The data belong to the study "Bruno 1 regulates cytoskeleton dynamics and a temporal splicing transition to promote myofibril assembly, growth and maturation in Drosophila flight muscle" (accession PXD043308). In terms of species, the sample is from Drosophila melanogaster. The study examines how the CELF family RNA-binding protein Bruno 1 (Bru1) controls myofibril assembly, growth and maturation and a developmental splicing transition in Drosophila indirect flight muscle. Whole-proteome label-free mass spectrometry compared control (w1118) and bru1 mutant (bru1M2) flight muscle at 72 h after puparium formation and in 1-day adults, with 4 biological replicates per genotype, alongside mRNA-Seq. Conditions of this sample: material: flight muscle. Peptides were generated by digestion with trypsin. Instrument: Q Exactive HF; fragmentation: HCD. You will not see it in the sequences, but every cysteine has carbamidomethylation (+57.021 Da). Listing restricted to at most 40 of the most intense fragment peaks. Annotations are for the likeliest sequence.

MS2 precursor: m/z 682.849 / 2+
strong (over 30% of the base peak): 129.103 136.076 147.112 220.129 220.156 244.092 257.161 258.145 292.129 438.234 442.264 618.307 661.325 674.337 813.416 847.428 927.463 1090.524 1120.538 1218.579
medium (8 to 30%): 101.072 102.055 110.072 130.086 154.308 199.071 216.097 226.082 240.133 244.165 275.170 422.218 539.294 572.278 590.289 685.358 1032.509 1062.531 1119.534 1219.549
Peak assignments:
y1 +K 147.112
y2 +Q 275.170
y3 +Y 438.234
y8 2+ 539.294
b5 572.278
b6 +I 685.358
b7 +Q 813.416
b8 +N 927.463
b9 +Y 1090.524
b10 +Q 1218.579
y1-H2O 129.103
y1-NH3 130.086
y2-H2O 257.161
y2-NH3 258.145
a9 1062.531
parent-NH3 2+ 674.337
immonium Q 101.072
immonium E 102.055
immonium Y 136.076
Peptide call: ASEQRIQNYQK, 99%
Modified residues: none
Molecular formula: C57H93N19O20
Monoisotopic mass: 1363.6844 Da
Explained intensity: 49%
Bond coverage: 7 of 10
Taxon: Drosophila melanogaster
Neutral mass: 1363.683 Da
Order not fixed by the main ion series: A1-E3, Q4-R5